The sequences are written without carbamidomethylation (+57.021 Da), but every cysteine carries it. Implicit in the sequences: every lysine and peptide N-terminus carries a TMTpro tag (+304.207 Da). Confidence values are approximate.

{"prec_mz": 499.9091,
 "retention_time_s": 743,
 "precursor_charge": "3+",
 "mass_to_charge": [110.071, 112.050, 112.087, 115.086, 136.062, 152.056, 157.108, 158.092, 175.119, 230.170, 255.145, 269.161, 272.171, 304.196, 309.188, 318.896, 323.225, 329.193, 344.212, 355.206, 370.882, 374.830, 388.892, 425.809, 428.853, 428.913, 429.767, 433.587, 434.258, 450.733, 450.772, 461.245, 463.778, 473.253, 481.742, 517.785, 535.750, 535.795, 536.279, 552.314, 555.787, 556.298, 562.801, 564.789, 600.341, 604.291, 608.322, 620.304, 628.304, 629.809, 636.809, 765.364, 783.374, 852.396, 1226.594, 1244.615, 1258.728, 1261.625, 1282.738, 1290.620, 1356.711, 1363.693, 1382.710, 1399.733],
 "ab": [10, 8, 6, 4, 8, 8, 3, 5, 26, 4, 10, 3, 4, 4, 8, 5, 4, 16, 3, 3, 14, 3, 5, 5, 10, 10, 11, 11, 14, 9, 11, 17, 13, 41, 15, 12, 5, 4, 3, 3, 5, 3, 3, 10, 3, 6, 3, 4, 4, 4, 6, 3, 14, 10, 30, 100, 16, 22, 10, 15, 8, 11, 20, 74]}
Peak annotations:
110.071,Imm-H
112.087,Imm-R-NH3
157.108,y1-H2O
158.092,y1-NH3
175.119,y1
255.145,y2-NH3
272.171,y2
309.188,b3-H2O++
329.193,y3
536.279,b7-H3PO4++
564.789,b8-H3PO4++
628.304,y6-H3PO4
765.364,y7-H3PO4
852.396,y8-H3PO4
ID: SRSHT(ph)SEGPR
Reliability: 0.30
Alternatives: SRS(ph)HTSEGPR (confidence 0.30); SRSHTS(ph)EGPR (confidence 0.25)
Species: Mus musculus
Neutral mass: 1496.705 Da

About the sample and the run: Species: Mus musculus. The study asks whether the phosphatases Phlpp1 and Phlpp2 regulate endochondral ossification and how their loss changes chondrocyte signaling. Chondrocytes from wild type, Phlpp1-/-, Phlpp2-/- and Phlpp1/2 double knockout mice were profiled by TMTpro-multiplexed total and phospho-proteomics, alongside transcriptomics. Cell lysis in SDS/TEAB, S-trap trypsin digestion, TMTpro labelling, basic pH fractionation into 12 concatenated fractions; part analysed as total proteome, rest Fe-NTA phosphopeptide enriched; nanoLC C18 120 min gradient, Orbitrap Eclipse DDA. Sample conditions: material: chondrocytes; extract: phosphopeptide enriched (Fe-NTA); fraction: 07. Proteins were proteolysed with trypsin.